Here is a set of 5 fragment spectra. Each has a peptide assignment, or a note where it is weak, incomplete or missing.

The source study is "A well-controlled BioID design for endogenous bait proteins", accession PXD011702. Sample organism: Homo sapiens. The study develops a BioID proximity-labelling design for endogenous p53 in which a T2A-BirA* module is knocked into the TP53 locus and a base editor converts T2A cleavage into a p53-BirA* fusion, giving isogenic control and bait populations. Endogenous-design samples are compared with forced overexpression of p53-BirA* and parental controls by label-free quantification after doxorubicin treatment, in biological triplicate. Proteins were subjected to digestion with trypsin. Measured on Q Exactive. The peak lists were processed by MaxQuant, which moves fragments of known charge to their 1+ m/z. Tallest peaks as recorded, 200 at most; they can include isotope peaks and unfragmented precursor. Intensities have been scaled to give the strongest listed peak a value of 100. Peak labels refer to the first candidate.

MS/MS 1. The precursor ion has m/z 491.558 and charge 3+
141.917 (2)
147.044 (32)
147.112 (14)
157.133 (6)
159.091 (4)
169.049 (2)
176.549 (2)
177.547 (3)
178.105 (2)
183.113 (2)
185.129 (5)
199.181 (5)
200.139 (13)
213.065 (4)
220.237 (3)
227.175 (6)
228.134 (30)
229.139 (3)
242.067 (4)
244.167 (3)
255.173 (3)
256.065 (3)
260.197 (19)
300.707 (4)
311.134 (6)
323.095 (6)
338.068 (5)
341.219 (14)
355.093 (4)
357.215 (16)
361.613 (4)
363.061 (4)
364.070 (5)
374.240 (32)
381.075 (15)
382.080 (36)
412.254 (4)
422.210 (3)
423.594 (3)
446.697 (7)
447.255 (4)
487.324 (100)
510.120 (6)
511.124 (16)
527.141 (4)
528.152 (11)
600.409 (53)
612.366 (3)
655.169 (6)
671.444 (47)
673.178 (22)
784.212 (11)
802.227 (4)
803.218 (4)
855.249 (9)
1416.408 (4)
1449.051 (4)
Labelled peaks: 147.112 = y1 +K; 260.197 = y2 +I; 374.240 = y3 +N; 487.324 = y4 +L; 244.167 = y4²⁺; 600.409 = y5 +L; 300.707 = y5²⁺; 671.444 = y6 +A; 510.120 = b4; 673.178 = b5 +Y; 802.227 = b6 +E; 357.215 = y3-NH3; 311.134 = b3-NH3; 655.169 = b5-H2O; 784.212 = b6-H2O; 855.249 = b7-H2O; 157.133 = internal AL-CO; 185.129 = internal AL; 199.181 = internal LL-CO; 200.139 = internal LN-CO; 227.175 = internal LL; 228.134 = internal LN; 341.219 = internal LLN; 412.254 = internal ALLN; 229.139 = internal LN iso1
Shortlist:
  QAQEYEALLNIK and an iron(III) ion in place of three protons (+52.911 Da), position not fixed by the fragments | high

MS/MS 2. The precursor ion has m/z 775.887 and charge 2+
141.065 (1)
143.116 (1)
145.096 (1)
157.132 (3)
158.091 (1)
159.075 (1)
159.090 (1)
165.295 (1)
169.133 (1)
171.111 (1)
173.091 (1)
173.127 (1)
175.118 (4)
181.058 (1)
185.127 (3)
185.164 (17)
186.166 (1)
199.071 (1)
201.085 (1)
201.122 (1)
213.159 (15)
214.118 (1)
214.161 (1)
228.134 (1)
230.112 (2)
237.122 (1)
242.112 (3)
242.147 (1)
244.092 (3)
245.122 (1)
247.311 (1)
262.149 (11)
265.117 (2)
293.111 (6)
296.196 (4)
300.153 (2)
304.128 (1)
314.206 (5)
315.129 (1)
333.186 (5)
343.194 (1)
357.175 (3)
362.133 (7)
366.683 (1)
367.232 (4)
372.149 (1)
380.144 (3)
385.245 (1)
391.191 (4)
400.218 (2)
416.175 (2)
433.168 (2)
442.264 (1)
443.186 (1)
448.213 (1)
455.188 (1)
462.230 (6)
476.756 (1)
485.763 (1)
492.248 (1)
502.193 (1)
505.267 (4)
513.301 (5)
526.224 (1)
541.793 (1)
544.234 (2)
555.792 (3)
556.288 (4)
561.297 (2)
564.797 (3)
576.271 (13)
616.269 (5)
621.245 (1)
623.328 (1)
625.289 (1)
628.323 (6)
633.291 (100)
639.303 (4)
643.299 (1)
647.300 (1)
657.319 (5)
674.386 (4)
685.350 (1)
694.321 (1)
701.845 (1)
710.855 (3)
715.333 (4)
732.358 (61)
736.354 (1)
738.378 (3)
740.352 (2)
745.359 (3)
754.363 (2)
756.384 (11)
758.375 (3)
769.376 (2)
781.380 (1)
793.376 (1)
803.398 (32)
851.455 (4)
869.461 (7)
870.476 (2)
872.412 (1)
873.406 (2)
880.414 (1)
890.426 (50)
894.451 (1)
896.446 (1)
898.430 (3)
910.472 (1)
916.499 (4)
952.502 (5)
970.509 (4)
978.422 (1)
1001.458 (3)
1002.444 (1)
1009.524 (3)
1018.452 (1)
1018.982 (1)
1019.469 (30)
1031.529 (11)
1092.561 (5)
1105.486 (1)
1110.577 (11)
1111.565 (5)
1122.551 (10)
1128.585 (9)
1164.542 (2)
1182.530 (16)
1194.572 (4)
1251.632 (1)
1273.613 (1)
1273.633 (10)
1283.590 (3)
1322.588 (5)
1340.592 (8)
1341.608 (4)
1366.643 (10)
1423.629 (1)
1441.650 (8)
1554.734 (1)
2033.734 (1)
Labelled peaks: 175.118 = y1 +R; 333.186 = y3 +GT; 448.213 = y4 +D; 561.297 = y5 +L; 674.386 = y6 +I; 916.499 = y8 +LE; 1031.529 = y9 +D; 1366.643 = y12 +DGY; 185.127 = b2 +LA; 300.153 = b3 +D; 357.175 = b4 +G; 158.091 = y1-NH3; 157.132 = a2
Shortlist:
  LADGYDLEILDGTR | high
PTMs: none | Monoisotopic mass: 1549.7624 Da | Cleavages seen: 10 of 13 | Residues the ladder does not order: L1-A2, L7-E8, G12-T13

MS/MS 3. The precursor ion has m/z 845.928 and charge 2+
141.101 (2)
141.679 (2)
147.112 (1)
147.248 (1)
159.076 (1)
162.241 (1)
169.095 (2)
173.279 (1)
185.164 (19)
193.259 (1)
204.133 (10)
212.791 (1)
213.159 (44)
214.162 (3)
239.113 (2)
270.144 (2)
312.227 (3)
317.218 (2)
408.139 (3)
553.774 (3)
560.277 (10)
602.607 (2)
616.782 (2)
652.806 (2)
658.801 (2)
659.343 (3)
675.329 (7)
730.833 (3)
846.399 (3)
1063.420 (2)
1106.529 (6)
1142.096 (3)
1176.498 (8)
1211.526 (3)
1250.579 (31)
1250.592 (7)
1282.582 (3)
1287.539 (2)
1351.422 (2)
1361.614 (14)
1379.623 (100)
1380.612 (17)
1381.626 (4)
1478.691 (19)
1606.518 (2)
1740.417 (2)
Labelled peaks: 147.112 = y1 +K; 204.133 = y2 +G; 317.218 = y3 +I; 1211.526 = y9; 1282.582 = y10 +A; 1379.623 = y11 +P; 1478.691 = y12 +V; 213.159 = b2 +LV; 312.227 = b3 +V; 1361.614 = y11-H2O; 730.833 = y12-H2O²⁺; 185.164 = a2; 141.101 = internal PA-CO; 169.095 = internal PA; 270.144 = internal PAT; 214.162 = b2 iso1
Shortlist:
  LVVPATQC[Glutathione]GSLIGK | moderate

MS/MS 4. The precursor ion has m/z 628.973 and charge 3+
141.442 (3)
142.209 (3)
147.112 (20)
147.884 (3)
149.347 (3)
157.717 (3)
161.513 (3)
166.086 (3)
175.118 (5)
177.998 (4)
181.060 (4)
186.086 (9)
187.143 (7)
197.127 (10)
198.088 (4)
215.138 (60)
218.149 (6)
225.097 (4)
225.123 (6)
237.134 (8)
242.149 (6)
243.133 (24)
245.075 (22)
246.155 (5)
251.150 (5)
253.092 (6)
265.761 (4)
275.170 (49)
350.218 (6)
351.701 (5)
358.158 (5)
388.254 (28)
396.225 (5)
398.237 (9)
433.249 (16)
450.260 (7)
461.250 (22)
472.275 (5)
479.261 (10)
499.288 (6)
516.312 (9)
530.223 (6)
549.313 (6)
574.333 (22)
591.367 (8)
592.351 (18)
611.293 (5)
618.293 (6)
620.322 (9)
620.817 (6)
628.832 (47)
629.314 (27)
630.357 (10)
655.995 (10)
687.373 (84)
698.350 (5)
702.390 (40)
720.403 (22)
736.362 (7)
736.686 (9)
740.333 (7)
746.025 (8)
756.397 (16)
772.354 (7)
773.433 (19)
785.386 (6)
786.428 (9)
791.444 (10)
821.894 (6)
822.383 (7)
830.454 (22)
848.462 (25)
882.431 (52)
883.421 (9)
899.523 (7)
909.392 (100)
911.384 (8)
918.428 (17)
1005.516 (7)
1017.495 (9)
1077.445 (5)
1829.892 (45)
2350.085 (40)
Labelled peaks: 147.112 = y1 +K; 218.149 = y2 +A; 275.170 = y3 +G; 388.254 = y4 +I; 516.312 = y5 +Q; 687.373 = y7 +GN; 909.392 = y8 +C[Cysteinyl]; 772.354 = y14²⁺; 821.894 = y15²⁺ +V; 243.133 = b2 +EI; 479.261 = b4 +VH; 592.351 = b5 +I; 720.403 = b6 +Q; 791.444 = b7 +A; 396.225 = b7²⁺; 848.462 = b8 +G; 499.288 = y5-NH3; 1077.445 = y10-NH3; 225.123 = b2-H2O; 461.250 = b4-H2O; 574.333 = b5-H2O; 702.390 = b6-H2O; 351.701 = b6-H2O²⁺; 773.433 = b7-H2O; 830.454 = b8-H2O; 740.333 = b13-H2O²⁺; 215.138 = a2; 186.086 = internal GQ; 237.134 = internal VH; 242.149 = internal IQ; 251.150 = internal HI; 350.218 = internal IVH
Shortlist:
  EIVHIQAGQC[Cysteinyl]GNQIGAK | low
  EIVHLQAGQC[Cysteinyl]GNQIGAK | low
Mass alone cannot separate the I and L versions.

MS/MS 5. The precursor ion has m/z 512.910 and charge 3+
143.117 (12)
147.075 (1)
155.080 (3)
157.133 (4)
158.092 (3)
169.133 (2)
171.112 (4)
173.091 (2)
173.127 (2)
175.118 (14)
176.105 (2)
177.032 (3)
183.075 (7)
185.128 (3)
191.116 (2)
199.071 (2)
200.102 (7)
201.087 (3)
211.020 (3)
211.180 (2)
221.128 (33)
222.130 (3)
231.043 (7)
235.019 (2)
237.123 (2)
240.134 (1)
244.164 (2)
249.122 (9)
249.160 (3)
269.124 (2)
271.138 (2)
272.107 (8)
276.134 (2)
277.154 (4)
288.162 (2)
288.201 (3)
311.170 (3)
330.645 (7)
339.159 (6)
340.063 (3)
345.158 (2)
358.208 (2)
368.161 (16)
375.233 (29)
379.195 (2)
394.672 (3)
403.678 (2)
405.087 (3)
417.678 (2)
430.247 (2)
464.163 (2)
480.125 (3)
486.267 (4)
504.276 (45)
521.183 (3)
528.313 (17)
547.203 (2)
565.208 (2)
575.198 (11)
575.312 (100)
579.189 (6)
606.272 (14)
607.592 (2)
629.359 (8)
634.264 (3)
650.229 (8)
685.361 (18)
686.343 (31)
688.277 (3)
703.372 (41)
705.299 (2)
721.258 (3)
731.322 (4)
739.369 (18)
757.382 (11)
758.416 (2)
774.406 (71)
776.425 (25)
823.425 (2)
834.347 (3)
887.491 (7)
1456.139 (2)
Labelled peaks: 175.118 = y1 +R; 288.201 = y2 +L; 375.233 = y3 +S; 504.276 = y4 +E; 575.312 = y5 +A; 288.162 = y5²⁺; 703.372 = y6 +Q; 774.406 = y7 +A; 887.491 = y8 +I; 171.112 = b2 +GL; 579.189 = b3 +C[Glutathione]; 650.229 = b4 +A; 834.347 = b6 +IA; 158.092 = y1-NH3; 358.208 = y3-NH3; 486.267 = y4-H2O; 685.361 = y6-H2O; 686.343 = y6-NH3; 757.382 = y7-NH3; 379.195 = y7-NH3²⁺; 143.117 = a2; 157.133 = internal AI-CO; 173.091 = internal AE-CO; 183.075 = internal AE-H2O; 185.128 = internal AI; 200.102 = internal AQ; 201.087 = internal AE; 271.138 = internal AQA
Shortlist:
  GLC[Glutathione]AIAQAESLR | high
PTMs: glutathionylation on C3 | Monoisotopic mass: 1535.7072 Da | Cleavages seen: 10 of 11 | Residues the ladder does not order: G1-L2